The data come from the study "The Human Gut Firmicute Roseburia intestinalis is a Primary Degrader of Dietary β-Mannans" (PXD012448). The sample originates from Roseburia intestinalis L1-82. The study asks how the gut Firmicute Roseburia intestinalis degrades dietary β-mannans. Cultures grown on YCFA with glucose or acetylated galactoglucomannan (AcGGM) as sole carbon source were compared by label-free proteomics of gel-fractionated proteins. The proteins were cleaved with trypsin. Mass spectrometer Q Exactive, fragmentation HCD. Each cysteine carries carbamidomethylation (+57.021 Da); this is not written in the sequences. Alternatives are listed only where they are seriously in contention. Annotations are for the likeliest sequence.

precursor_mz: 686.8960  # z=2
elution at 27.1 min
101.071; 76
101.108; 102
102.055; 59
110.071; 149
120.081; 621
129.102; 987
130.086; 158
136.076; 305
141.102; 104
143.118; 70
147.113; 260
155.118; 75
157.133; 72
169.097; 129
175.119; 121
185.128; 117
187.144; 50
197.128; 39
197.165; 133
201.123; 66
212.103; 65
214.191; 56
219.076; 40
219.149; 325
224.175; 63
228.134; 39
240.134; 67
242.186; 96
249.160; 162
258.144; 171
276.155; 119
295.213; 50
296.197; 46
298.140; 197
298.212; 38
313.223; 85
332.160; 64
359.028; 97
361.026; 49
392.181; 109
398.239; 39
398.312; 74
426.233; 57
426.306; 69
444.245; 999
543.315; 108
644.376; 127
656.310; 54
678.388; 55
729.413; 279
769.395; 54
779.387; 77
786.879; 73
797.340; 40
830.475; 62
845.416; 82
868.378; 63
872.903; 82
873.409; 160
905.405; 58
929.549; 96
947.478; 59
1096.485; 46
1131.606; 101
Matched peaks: 147.113 -> y1, 276.155 -> y2, 444.245 -> y4, 543.315 -> y5, 729.413 -> y7, 947.478 -> y8, 1131.606 -> y10, 242.186 -> b2, 313.223 -> b3, 426.306 -> b4, 644.376 -> b5, 830.475 -> b7, 929.549 -> b8, 129.102 -> y1-H2O, 130.086 -> y1-NH3, 258.144 -> y2-H2O, 426.233 -> y4-H2O, 224.175 -> b2-H2O, 295.213 -> b3-H2O, 296.197 -> b3-NH3, 101.108 -> a1, 214.191 -> a2, 398.312 -> a4, 678.388 -> p-NH3++, 298.140 -> PAE internal, 298.212 -> LAL internal, 102.055 -> Imm-E
Top hit: KLALW[Dioxidation]SVVPAEK
Probability: 90%
Alternative assignments: nothing close
PTMs: dioxidation on W5; Monoisotopic mass: 1371.7762 Da; Precursor mass error: +0.9 ppm; Intensity explained: 54%; Bond coverage: 8 of 11; Precursor neutral mass: 1371.777 Da